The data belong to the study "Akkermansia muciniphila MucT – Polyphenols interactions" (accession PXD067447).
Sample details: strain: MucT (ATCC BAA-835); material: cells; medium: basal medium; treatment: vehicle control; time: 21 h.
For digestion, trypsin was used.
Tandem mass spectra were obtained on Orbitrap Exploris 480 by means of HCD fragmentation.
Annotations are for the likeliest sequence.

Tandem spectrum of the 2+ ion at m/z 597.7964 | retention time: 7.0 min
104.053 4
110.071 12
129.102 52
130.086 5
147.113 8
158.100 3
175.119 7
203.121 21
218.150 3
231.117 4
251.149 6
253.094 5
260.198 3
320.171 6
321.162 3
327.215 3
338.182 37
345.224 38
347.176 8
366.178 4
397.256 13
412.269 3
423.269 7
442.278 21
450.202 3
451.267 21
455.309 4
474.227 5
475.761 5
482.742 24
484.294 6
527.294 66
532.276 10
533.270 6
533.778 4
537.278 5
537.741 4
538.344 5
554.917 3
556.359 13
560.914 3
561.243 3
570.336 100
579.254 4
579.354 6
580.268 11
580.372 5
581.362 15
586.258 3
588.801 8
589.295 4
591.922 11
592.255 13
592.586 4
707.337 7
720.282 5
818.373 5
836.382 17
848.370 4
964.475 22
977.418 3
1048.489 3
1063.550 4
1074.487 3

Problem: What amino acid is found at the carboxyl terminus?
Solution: Lysine (K).

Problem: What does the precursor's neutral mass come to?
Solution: The calculation (m/z − 1.00728) × 2 returns 1193.578 Da.

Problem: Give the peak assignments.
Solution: y1-H2O (129.102); y8²⁺ (482.742); y8 (964.475); a2 (203.121); y7 (836.382); y9²⁺ (532.276); y1 (147.113); precursor-H2O²⁺ (588.801); y6 (707.337); y1-NH3 (130.086); y7-H2O (818.373); y8-NH3²⁺ (474.227); b2 (231.117); imm. M (104.053); y5 (579.254); y9 (1063.550); b9 (1048.489); y4 (450.202); y3 (321.162); y2 (218.150); y5-H2O (561.243)

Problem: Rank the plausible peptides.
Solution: {"MVKEKEECAK": "very strong"}